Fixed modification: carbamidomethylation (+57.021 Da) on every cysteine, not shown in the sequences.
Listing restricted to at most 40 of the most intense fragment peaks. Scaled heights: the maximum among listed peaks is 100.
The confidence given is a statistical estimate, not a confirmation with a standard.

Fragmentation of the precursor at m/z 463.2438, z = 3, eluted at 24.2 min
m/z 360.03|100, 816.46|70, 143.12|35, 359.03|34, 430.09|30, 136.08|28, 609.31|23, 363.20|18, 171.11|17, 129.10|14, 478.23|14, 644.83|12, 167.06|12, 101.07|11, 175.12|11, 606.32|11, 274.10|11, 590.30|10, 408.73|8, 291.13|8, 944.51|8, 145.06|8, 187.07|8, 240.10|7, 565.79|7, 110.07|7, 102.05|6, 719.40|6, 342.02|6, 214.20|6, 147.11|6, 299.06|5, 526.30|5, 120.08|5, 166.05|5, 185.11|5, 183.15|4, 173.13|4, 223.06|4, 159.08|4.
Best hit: VASGEQPLKN[Deamidated]STR
Reliability: very strong
Mass error: -0.5 ppm | Explained intensity: 49% | Source protein: Nuclear protein MDM1 (Mdm1, Q9D067) | Residues: 416-428 | Precursor neutral mass: 1386.710 Da | Order not fixed by the main ion series: G4-E5, S11-T12
Assignments:
m/z 360.03|100 <?>, 816.46|70 <y7>, 143.12|35 <a2>, 359.03|34 <?>, 430.09|30 <?>, 136.08|28 <?>, 609.31|23 <y11 2+>, 363.20|18 <y3>, 171.11|17 <b2>, 129.10|14 <?>, 478.23|14 <y4>, 644.83|12 <y12 2+>, 167.06|12 <?>, 101.07|11 <imm Q>, 175.12|11 <y1>, 606.32|11 <y5>, 274.10|11 <internal SGE>, 590.30|10 <?>, 408.73|8 <y7 2+>, 291.13|8 <?>, 944.51|8 <y8>, 145.06|8 <internal SG>, 187.07|8 <internal GE>, 240.10|7 <?>, 565.79|7 <y10 2+>, 110.07|7 <?>, 102.05|6 <imm E>, 719.40|6 <y6>, 342.02|6 <?>, 214.20|6 <?>, 147.11|6 <?>, 299.06|5 <?>, 526.30|5 <?>, 120.08|5 <?>, 166.05|5 <?>, 185.11|5 <?>, 183.15|4 <?>, 173.13|4 <?>, 223.06|4 <?>, 159.08|4 <internal AS>.

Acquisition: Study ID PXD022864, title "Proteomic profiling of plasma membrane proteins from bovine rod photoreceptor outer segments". Organisms in this study: Bos taurus and Mus musculus. The sample: material: retina serial section; section number: 3. Proteolysis: trypsin. The peptide ions were fragmented by HCD; the mass spectrometer was Q Exactive HF.